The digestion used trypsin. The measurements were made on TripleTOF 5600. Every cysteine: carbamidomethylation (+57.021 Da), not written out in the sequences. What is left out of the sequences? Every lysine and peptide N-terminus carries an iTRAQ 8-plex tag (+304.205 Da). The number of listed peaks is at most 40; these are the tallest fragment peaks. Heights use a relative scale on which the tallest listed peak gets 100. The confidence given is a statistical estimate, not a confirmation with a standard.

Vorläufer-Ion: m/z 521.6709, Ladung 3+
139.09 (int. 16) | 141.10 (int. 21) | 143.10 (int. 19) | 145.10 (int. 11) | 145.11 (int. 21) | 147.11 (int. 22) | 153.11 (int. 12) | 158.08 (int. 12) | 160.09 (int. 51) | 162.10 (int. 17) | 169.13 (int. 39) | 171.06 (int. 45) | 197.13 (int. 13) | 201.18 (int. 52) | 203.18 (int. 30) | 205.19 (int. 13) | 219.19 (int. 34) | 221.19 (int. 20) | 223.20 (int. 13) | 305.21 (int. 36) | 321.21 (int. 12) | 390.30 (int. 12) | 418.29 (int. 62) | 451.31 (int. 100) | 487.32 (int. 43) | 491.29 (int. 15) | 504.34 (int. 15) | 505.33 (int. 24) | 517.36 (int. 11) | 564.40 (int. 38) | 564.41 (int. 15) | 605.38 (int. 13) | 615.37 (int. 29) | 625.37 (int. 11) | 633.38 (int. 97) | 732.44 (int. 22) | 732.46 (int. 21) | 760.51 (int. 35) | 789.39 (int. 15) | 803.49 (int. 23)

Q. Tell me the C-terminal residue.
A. Lysine, written K.

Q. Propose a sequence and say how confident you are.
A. LSQVAPVLK
Est. probability: 99%

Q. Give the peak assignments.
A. cleaved tag = 305.21; a1 = 390.30; b1 = 418.29; y1 = 451.31; b2-H2O = 487.32; b2 = 505.33; y2 = 564.40; a3 = 605.38; b3-H2O = 615.37; b3 = 633.38; b4 = 732.44; y4 = 760.51; b5 = 803.49